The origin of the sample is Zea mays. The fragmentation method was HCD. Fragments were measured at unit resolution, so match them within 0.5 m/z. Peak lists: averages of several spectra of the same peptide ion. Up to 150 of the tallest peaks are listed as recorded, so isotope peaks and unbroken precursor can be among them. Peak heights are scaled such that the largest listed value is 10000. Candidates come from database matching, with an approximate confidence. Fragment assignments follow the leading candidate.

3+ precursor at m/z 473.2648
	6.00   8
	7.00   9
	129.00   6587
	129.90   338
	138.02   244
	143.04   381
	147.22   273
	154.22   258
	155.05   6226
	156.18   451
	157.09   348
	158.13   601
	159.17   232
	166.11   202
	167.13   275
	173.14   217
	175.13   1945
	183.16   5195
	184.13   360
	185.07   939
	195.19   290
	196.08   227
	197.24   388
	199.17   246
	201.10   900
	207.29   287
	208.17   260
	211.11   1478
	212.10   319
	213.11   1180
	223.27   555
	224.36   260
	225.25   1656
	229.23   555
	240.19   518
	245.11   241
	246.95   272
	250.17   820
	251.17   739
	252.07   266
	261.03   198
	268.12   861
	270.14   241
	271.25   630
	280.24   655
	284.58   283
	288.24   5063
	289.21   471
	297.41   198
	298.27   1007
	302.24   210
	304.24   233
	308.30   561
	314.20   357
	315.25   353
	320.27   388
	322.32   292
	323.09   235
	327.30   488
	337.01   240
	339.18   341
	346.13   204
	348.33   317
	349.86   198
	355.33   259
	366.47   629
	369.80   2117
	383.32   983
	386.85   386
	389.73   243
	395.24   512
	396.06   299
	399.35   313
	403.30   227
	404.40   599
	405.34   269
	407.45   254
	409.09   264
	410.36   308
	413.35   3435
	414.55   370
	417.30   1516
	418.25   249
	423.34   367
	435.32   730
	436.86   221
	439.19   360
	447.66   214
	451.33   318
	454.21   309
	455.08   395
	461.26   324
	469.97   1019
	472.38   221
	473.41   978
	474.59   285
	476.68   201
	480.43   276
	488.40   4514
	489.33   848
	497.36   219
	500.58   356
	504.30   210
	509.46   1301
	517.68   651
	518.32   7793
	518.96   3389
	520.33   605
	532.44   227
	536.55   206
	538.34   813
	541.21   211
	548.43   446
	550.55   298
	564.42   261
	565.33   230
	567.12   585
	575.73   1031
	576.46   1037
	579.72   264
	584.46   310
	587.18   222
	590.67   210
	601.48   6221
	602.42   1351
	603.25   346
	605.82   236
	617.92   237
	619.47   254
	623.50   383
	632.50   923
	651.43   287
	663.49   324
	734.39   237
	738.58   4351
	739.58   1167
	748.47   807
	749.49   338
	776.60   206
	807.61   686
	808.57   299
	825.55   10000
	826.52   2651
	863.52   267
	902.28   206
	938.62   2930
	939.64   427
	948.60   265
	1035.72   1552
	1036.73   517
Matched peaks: 175.13 (y1), 288.24 (y2), 417.30 (y3), 488.40 (y4), 601.48 (y5), 738.58 (y6), 369.80 (y6(2+)), 825.55 (y7), 413.35 (y7(2+)), 938.62 (y8), 469.97 (y8(2+)), 1035.72 (y9), 518.32 (y9(2+)), 575.73 (y10(2+)), 632.50 (y11(2+)), 155.05 (b2), 268.12 (b3), 383.32 (b4), 399.35 (y3-18), 509.46 (y9-18(2+)), 250.17 (b3-18), 418.25 (y3 M+1), 489.33 (y4 M+1), 602.42 (y5 M+1), 739.58 (y6 M+1), 826.52 (y7 M+1), 939.64 (y8 M+1), 1036.73 (y9 M+1)
Assignment: GPLDPLSHLAELR
ID confidence: 0.99
Elemental formula: C63H104N18O19
Calculated mass: 1416.7725 Da
Backbone bonds with an ion: 11 of 12
Order not fixed by the main ion series: G1-P2